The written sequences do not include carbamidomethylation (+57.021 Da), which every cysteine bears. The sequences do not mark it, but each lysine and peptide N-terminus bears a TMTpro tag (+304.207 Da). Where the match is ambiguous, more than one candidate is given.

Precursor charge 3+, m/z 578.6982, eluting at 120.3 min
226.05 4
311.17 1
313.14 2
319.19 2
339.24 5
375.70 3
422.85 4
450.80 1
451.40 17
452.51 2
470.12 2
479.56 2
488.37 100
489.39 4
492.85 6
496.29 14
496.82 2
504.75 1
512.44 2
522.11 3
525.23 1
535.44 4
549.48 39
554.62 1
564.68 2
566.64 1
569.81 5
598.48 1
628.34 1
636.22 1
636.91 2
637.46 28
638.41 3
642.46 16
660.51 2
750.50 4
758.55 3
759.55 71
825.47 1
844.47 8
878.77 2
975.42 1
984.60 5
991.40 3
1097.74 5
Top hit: LELVPQIWK
Estimated confidence: very strong
Precursor error: -0.5 ppm
Intensity explained: 78%
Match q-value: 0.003
Organism: Mus musculus
Observed mass: 1733.073 Da
Fragment annotation:
y2++	319.19
y3++	375.70
y1	451.40
y1 iso1	452.51
y5++	488.37
b6++	492.85
b7++	549.48
y2	637.46
y2 iso1	638.41
b8++ or b3-H2O	642.46
b3	660.51
y3	750.50
b4	759.55
b6	984.60
b7	1097.74

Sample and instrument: The analysed material came from Mus musculus. Conditions of this sample: material: retina; mixed conditions: nine mouse strains at 4, 12 and 18 months, both sexes, plus pooled carrier channel. The protein sample was treated with trypsin for digestion. The instrument in this experiment was Orbitrap Eclipse; ions were fragmented by CID. Expect fragment mass errors of up to 0.5 m/z.